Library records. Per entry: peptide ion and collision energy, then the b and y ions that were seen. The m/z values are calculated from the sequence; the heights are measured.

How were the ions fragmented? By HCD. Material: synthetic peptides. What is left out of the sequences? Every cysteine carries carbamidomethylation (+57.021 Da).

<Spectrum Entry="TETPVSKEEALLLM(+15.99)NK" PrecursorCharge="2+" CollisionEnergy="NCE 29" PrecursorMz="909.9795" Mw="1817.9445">
<ms2>
<peak mass="147.113" height="15" ion="y1"/>
<peak mass="231.098" height="66" ion="b2"/>
<peak mass="261.156" height="32" ion="y2"/>
<peak mass="332.145" height="31" ion="b3"/>
<peak mass="408.191" height="41" ion="y3"/>
<peak mass="521.275" height="36" ion="y4"/>
<peak mass="528.266" height="9" ion="b5"/>
<peak mass="593.304" height="5" ion="b11^2+"/>
<peak mass="602.834" height="4" ion="y10^2+"/>
<peak mass="634.359" height="27" ion="y5"/>
<peak mass="646.350" height="11" ion="y11^2+"/>
<peak mass="649.846" height="7" ion="b12^2+"/>
<peak mass="706.388" height="4" ion="b13^2+"/>
<peak mass="744.411" height="100" ion="y13^2+"/>
<peak mass="747.443" height="12" ion="y6"/>
<peak mass="794.934" height="56" ion="y14^2+"/>
<peak mass="818.480" height="14" ion="y7"/>
<peak mass="872.436" height="7" ion="b8"/>
<peak mass="947.523" height="15" ion="y8"/>
<peak mass="1001.479" height="8" ion="b9"/>
<peak mass="1072.516" height="9" ion="b10"/>
<peak mass="1076.566" height="20" ion="y9"/>
<peak mass="1185.600" height="14" ion="b11"/>
<peak mass="1204.661" height="12" ion="y10"/>
<peak mass="1291.693" height="24" ion="y11"/>
<peak mass="1298.684" height="14" ion="b12"/>
<peak mass="1390.761" height="6" ion="y12"/>
<peak mass="1411.768" height="10" ion="b13"/>
<peak mass="1487.814" height="22" ion="y13"/>
<peak mass="1558.803" height="7" ion="b14"/>
</ms2>
</Spectrum>

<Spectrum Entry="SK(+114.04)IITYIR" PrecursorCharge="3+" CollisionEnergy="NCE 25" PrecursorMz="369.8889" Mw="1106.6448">
<ms2>
<peak mass="175.119" height="8" ion="y1"/>
<peak mass="226.137" height="2" ion="y3^2+"/>
<peak mass="276.661" height="2" ion="y4^2+"/>
<peak mass="288.203" height="14" ion="y2"/>
<peak mass="330.177" height="18" ion="b2"/>
<peak mass="443.261" height="48" ion="b3"/>
<peak mass="451.266" height="33" ion="y3"/>
<peak mass="552.314" height="100" ion="y4"/>
<peak mass="556.345" height="6" ion="b4"/>
<peak mass="657.393" height="2" ion="b5"/>
<peak mass="665.398" height="19" ion="y5"/>
<peak mass="778.482" height="3" ion="y6"/>
</ms2>
</Spectrum>

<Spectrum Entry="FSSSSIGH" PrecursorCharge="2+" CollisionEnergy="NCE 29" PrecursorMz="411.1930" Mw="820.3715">
<ms2>
<peak mass="156.077" height="76" ion="y1"/>
<peak mass="207.111" height="67" ion="y4^2+"/>
<peak mass="213.098" height="100" ion="y2"/>
<peak mass="235.108" height="26" ion="b2"/>
<peak mass="326.182" height="15" ion="y3"/>
<peak mass="413.214" height="18" ion="y4"/>
<peak mass="500.246" height="19" ion="y5"/>
<peak mass="587.278" height="59" ion="y6"/>
<peak mass="674.310" height="51" ion="y7"/>
</ms2>
</Spectrum>